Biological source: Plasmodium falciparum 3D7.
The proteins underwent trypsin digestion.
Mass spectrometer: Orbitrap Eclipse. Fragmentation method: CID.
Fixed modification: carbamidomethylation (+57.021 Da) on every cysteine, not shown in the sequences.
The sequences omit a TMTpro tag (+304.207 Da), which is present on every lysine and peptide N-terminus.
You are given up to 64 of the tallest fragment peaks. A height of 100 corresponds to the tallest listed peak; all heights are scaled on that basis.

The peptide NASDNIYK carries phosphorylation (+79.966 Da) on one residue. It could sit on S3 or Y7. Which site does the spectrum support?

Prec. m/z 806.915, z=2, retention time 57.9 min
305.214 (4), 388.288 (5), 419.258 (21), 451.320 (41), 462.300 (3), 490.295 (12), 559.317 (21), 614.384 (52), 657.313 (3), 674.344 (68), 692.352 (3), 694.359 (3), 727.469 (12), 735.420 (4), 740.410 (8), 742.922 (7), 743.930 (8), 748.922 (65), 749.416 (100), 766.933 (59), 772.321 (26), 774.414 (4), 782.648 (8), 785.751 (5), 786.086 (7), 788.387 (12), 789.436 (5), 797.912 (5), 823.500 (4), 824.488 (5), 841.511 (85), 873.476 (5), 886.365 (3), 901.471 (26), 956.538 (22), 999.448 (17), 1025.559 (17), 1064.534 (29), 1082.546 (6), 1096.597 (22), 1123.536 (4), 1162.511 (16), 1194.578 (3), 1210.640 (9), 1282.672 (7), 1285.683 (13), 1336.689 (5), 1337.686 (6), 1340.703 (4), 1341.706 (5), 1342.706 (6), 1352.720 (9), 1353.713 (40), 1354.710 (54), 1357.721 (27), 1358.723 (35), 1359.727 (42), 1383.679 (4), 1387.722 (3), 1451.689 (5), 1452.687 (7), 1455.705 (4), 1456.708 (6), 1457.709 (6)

y2 at 614.384, b4 at 772.321 and y4 at 841.511 can be explained by S3 but not by Y7. The modification is assigned to S3: NAS[+79.9663]DNIYK.

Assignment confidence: 99%
Matched peaks: 451.320 (y1), 614.384 (y2), 727.469 (y3), 841.511 (y4), 956.538 (y5), 1123.536 (y6), 1194.578 (y7), 419.258 (b1), 490.295 (b2), 772.321 (b4), 886.365 (b5), 999.448 (b6), 1162.511 (b7), 823.500 (y4-H2O), 824.488 (y4-NH3), 1025.559 (y6-H3PO4), 1096.597 (y7-H3PO4), 559.317 (b3-H3PO4), 674.344 (b4-H3PO4), 788.387 (b5-H3PO4), 901.471 (b6-H3PO4), 1064.534 (b7-H3PO4), 462.300 (a2), 797.912 (parent-H2O 2+), 305.214 (cleaved tag)